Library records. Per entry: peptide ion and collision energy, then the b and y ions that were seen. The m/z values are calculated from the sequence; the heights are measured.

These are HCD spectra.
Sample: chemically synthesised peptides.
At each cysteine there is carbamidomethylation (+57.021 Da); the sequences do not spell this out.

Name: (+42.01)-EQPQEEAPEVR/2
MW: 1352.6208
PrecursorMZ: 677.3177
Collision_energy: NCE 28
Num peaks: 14
175.12 7 y1
274.19 12 y2
300.12 11 b2
403.23 1 y3
479.24 3 y8^2+
500.28 37 y4
527.76 100 y9^2+
571.32 25 y5
591.79 3 y10^2+
654.27 2 b5
700.36 21 y6
829.41 27 y7
957.46 9 y8
1054.52 60 y9

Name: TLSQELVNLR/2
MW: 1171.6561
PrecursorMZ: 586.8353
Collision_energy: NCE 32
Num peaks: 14
175.12 7 y1
215.14 32 b2
288.20 5 y2
302.17 4 b3
402.25 19 y3
430.23 2 b4
479.77 1 y8^2+
501.31 25 y4
559.27 2 b5
614.40 34 y5
743.44 50 y6
871.50 20 y7
958.53 100 y8
1071.62 1 y9

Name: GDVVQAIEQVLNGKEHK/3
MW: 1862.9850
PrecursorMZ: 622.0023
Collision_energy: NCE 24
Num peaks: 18
147.11 2 y1
173.06 5 b2
272.12 47 b3
284.17 2 y2
356.69 2 y6^2+
371.19 19 b4
499.25 4 b5
526.80 2 y9^2+
570.29 4 b6
591.32 9 y10^2+
598.33 2 y5
647.86 21 y11^2+
683.37 54 b7
712.37 2 y6
747.41 100 y13^2+
796.94 65 y14^2+
825.46 2 y7
846.48 9 y15^2+

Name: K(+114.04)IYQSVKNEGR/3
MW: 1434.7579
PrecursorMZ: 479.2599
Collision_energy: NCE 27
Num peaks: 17
175.12 2 y1
232.14 7 y2
302.16 8 y5^2+
351.70 2 y6^2+
356.23 5 b2
395.21 7 y7^2+
459.24 7 y8^2+
475.23 18 y4
540.78 100 y9^2+
597.32 29 y10^2+
603.32 20 y5
647.35 2 b4
702.39 3 y6
734.38 5 b5
789.42 9 y7
833.45 4 b6
1080.54 2 y9

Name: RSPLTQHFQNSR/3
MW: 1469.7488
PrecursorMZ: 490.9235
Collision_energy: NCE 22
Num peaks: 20
175.12 7 y1
278.17 8 b5^2+
376.19 10 y3
394.69 75 y6^2+
410.72 100 b7^2+
454.28 19 b4
458.72 5 y7^2+
484.26 64 b8^2+
504.25 68 y4
509.25 8 y8^2+
548.29 13 b9^2+
555.32 19 b5
605.31 6 b10^2+
614.32 10 y10^2+
648.83 6 b11^2+
651.32 94 y5
657.83 17 y11^2+
683.38 69 b6
788.38 35 y6
820.44 6 b7

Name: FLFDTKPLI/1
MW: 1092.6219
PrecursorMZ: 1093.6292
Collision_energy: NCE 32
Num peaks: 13
245.19 5 y2
261.16 100 b2
342.24 50 y3
408.23 20 b3
470.33 36 y4
523.26 46 b4
571.38 16 y5
624.30 59 b5
686.41 5 y6
752.40 23 b6
833.48 6 y7
849.45 16 b7
962.53 13 b8

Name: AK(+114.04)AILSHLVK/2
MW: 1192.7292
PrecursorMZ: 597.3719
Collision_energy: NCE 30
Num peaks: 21
147.11 15 y1
246.18 10 y2
314.18 25 b2
359.27 6 y3
385.22 16 b3
418.24 11 b7^2+
474.78 9 b8^2+
496.32 8 y4
498.30 8 b4
524.32 4 b9^2+
561.85 21 y9^2+
583.36 22 y5
611.39 5 b5
696.44 30 y6
698.42 3 b6
809.52 35 y7
835.48 5 b7
880.56 100 y8
948.56 8 b8
1047.63 8 b9
1122.70 1 y9

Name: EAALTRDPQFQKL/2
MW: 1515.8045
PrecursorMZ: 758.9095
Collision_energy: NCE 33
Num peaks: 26
201.09 20 b2
260.20 51 y2
272.12 52 b3
379.20 2 b7^2+
385.21 13 b4
388.26 6 y3
427.72 2 b8^2+
486.26 6 b5
491.75 2 b9^2+
535.32 10 y4
565.29 2 b10^2+
642.36 15 b6
658.87 2 y11^2+
663.38 3 y5
693.36 4 b12^2+
694.39 4 y12^2+
757.38 100 b7
760.44 29 y6
854.44 5 b8
982.50 51 b9
1031.56 4 y8
1129.56 33 b10
1132.61 8 y9
1245.69 6 y10
1257.62 41 b11
1316.73 2 y11

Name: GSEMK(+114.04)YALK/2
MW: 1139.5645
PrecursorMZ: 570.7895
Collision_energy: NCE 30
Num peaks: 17
145.06 33 b2
147.11 85 y1
260.20 45 y2
274.10 39 b3
331.23 39 y3
368.72 3 y5^2+
405.14 7 b4
434.24 19 y6^2+
494.30 86 y4
498.76 12 y7^2+
542.28 45 y8^2+
647.28 15 b5
736.44 96 y5
867.48 100 y6
881.38 16 b7
994.47 14 b8
996.52 40 y7